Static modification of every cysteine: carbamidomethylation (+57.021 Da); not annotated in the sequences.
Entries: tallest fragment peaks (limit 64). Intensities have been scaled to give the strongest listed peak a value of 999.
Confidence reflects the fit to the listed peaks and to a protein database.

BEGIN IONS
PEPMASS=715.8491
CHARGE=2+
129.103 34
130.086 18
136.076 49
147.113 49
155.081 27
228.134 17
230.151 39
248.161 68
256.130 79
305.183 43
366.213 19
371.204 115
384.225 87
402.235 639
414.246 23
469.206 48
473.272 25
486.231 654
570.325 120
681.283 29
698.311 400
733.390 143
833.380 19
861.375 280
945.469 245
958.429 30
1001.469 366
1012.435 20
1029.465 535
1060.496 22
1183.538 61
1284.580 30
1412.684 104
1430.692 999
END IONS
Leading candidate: RVDDPDYPAPGTK [0.99]
Matched intensity: 97%
Cleavages seen: 9 of 12
Neutral mass: 1429.684 Da
Residues whose order the peaks leave open: R1-D3, P5-D6
Explained peaks: {"129.103": "y1-H2O", "130.086": "y1-NH3", "136.076": "immonium Y", "147.113": "y1", "155.081": "internal-PG", "230.151": "y2-H2O", "248.161": "y2", "256.130": "internal-PGT", "305.183": "y3", "371.204": "b3", "384.225": "y4-H2O", "402.235": "y4", "469.206": "b4-NH3", "473.272": "y5", "486.231": "b4", "570.325": "y6", "681.283": "b6-NH3", "698.311": "b6", "733.390": "y7", "833.380": "a7", "861.375": "b7", "945.469": "y9", "958.429": "b8", "1001.469": "a9", "1012.435": "b9-NH3", "1029.465": "b9", "1060.496": "y10", "1183.538": "b11", "1284.580": "b12", "1430.692": "prec"}

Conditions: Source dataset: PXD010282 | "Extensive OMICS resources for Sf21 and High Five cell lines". Species listed for the study: Spodoptera frugiperda and Trichoplusia ni. The sample: strain: High Five; material: cells; extract: tryptic peptides, high pH reversed-phase prefractionated; method: MaxQuant Andromeda peak list, HCD FTMS. The digesting enzyme was trypsin. The peak lists were processed by MaxQuant, which moves fragments of known charge to their 1+ m/z.